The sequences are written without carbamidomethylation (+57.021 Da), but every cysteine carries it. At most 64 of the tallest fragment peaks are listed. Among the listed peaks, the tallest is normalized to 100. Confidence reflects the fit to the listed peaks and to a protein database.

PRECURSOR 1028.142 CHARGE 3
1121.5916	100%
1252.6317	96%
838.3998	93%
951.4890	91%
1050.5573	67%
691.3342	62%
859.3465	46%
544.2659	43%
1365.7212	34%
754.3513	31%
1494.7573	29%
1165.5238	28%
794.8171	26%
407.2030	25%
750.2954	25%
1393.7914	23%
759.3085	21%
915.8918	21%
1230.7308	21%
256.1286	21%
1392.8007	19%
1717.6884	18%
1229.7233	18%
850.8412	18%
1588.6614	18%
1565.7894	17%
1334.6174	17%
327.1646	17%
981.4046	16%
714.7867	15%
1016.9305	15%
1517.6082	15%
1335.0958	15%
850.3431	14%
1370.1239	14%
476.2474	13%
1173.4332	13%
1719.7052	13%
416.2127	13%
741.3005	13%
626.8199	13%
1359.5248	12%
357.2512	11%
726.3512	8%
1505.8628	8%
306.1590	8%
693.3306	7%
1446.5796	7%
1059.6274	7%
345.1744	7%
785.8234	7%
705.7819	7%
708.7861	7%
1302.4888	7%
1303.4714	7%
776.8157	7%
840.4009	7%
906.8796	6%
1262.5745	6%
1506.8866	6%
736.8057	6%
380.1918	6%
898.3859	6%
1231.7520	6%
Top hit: ATTAAGSGHPTSCCSAAEIMAVLFFHTMR [99%]
Elemental formula: C130H204N38O41S4
Matched intensity: 78%
Backbone bonds with an ion: 17 of 28
From protein: Transketolase (TKT, P29401)
Position in protein: 29-57
Order not shown by the fragments: A1-A4, G6-H9, P10-C14, M28-R29
Identified fragments:
y(2)	306.1590
y(3)	407.2030
y(4)	544.2659
y(5)	691.3342
y(6)	838.3998
y(7)	951.4890
y(7)++	476.2474
y(8)	1050.5573
y(9)	1121.5916
y(10)	1252.6317
y(10)++	626.8199
y(11)	1365.7212
y(12)	1494.7573
y(13)	1565.7894
b(4)	345.1744
b(5)	416.2127
b(9)	754.3513
b(14)	1359.5248
b(15)	1446.5796
b(16)	1517.6082
b(16)++	759.3085
b(17)	1588.6614
b(17)++	794.8171
b(18)	1717.6884
b(18)++	859.3465
b(19)++	915.8918
b(20)++	981.4046
b(21)++	1016.9305
b(3)-H2O	256.1286
b(4)-H2O	327.1646
b(15)-H2O++	714.7867
b(16)-H2O++	750.2954
b(17)-H2O++	785.8234
b(18)-H2O++	850.3431
b(19)-H2O++	906.8796
a(9)	726.3512
b(18)-H2O++ isotope	850.8412

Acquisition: The sample originates from Homo sapiens. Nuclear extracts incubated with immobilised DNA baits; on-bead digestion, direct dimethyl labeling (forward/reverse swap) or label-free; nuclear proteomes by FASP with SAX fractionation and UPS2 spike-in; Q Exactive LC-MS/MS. Recorded for this sample: material: peripheral blood mononuclear cell nuclear extract; treatment: none (nuclear proteome); extract: nuclear extract, FASP digest; method: label-free, SAX fractionation; fraction: SAX pH 4. The method of fragmentation was HCD.